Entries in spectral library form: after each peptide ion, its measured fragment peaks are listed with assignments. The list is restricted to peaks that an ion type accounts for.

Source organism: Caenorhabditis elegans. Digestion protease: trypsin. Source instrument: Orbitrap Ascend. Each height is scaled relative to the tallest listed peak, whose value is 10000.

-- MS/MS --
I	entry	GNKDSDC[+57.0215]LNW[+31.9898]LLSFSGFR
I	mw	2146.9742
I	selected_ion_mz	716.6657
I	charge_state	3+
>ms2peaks
(120.081, 764) <F immonium>
(133.043, 349) <C(cam) immonium>
(172.072, 264) <b(2)>
(175.119, 630) <y(1)>
(283.140, 267) <b(3)-NH3>
(379.208, 662) <y(3)>
(415.194, 480) <b(4)>
(449.214, 266) <y(4)-NH3>
(466.240, 1715) <y(4)>
(613.308, 2085) <y(5)>
(617.252, 791) <b(6)>
(700.341, 6963) <y(6)>
(777.283, 918) <b(7)>
(795.413, 436) <y(7)-H2O>
(813.425, 10000) <y(7)>
(873.342, 271) <b(8)-NH3>
(890.366, 984) <b(8)>
(926.509, 3044) <y(8)>
(987.385, 266) <b(9)-NH3>
(1004.409, 2142) <b(9)>
(1126.566, 781) <y(9)-H2O>
(1204.466, 313) <b(10)-H2O>
Estimated probability: 90%

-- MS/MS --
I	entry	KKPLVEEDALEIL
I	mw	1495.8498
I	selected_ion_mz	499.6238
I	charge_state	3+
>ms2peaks
(102.055, 953) <E immonium>
(129.102, 1324) <b(2)++>
(132.102, 5151) <y(1)>
(183.149, 571) <PL-CO internal>
(201.123, 682) <VE-CO internal>
(211.144, 774) <PL internal>
(229.118, 399) <VE internal>
(243.134, 759) <LE internal>
(245.186, 2047) <y(2)>
(257.197, 575) <b(2)>
(310.212, 461) <PLV internal>
(470.263, 438) <b(8)++>
(505.779, 1697) <b(9)++>
(562.321, 2891) <b(10)++>
(566.403, 919) <b(5)>
(617.837, 635) <b(11)-H2O++>
(626.843, 10000) <b(11)++>
(683.325, 420) <PLVEED internal>
(683.384, 2003) <b(12)++>
(683.889, 2308) <b(12)++ isotope>
(695.443, 558) <b(6)>
(939.511, 378) <b(8)>
(1010.550, 1686) <b(9)>
(1123.635, 1214) <b(10)>
(1252.678, 2355) <b(11)>
Estimated probability: 99%

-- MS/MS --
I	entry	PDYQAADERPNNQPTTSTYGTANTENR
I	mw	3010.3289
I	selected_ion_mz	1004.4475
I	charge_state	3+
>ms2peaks
(175.119, 1618) <y(1)>
(185.092, 1452) <a(2)>
(213.087, 4884) <b(2)>
(289.162, 1298) <y(2)>
(376.150, 2179) <b(3)>
(393.176, 1359) <YGTA internal>
(504.208, 3005) <b(4)>
(575.246, 2254) <b(5)>
(633.293, 1191) <y(5)>
(646.284, 1392) <b(6)>
(704.333, 1224) <y(6)>
(741.821, 820) <b(13)-NH3++>
(750.329, 4538) <b(13)++>
(756.850, 2379) <y(14)++>
(761.309, 2554) <b(7)>
(805.380, 1960) <y(7)>
(849.380, 1240) <b(15)++>
(862.401, 8302) <y(8)>
(899.905, 900) <b(16)++>
(983.450, 1314) <y(18)++>
(984.937, 924) <b(18)-H2O++>
(998.445, 2540) <precursor-H2O+++>
(998.778, 6296) <precursor-NH3+++>
(1025.464, 5885) <y(9)>
(1046.451, 2244) <b(9)>
(1061.498, 1878) <y(19)++>
(1066.972, 920) <b(19)-NH3++>
(1075.478, 829) <b(19)++>
(1126.020, 5782) <y(20)++>
(1126.518, 10000) <y(10)>
(1183.534, 2978) <y(21)++>
(1213.547, 3883) <y(11)>
(1219.053, 6756) <y(22)++>
(1246.065, 1552) <y(23)-NH3++>
(1254.572, 7408) <y(23)++>
(1310.092, 2045) <y(24)-NH3++>
(1314.595, 2913) <y(12)>
(1318.598, 2560) <y(24)++>
(1371.597, 966) <b(12)>
(1400.135, 2509) <y(25)++>
(1415.637, 1138) <y(13)>
(1457.651, 1476) <y(26)++>
(1458.149, 3043) <y(26)++ isotope>
(1499.652, 3773) <b(13)>
(1512.696, 6738) <y(14)>
Estimated probability: 99%